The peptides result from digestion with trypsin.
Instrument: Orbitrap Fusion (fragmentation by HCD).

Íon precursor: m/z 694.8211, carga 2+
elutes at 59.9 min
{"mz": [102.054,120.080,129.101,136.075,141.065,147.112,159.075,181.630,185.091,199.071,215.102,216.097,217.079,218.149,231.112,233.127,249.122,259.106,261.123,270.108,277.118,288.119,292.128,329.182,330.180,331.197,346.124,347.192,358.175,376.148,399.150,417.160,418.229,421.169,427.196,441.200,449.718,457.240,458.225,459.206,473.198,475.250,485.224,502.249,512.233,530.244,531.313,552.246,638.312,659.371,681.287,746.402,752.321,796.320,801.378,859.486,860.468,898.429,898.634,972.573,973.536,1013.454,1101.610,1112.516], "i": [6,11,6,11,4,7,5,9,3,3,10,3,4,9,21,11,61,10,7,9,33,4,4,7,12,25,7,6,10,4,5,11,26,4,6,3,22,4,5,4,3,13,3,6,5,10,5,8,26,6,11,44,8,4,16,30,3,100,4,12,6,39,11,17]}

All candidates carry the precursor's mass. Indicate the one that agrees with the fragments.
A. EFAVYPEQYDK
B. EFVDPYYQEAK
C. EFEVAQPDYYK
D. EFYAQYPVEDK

EFVDPYYQEAK (B). Ion types: b and y; matched: 3 for A, 11 for B, 4 for C and 3 for D.

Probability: 0.99
Assigned peaks:
ion	m/z
y1	147.112
y2	218.149
y3	347.192
y4	475.250
y5	638.312
y6	801.378
y7	898.429
y7^2	449.718
y8	1013.454
y9	1112.516
b2	277.118
y1-18	129.101
y3-18	329.182
y4-18	457.240
y4-17	458.225
y7-17^2	441.200
b2-18	259.106
b3-18	358.175
b4-18	473.198
a1	102.054
a2	249.122
internal VD	215.102
internal PY-28	233.127
internal PY	261.123
internal YQ	292.128
internal DPY	376.148
internal YQE	421.169
internal PYYQ	552.246
internal PYYQE	681.287
internal PYYQEA	752.321
imm F	120.080
imm Y	136.075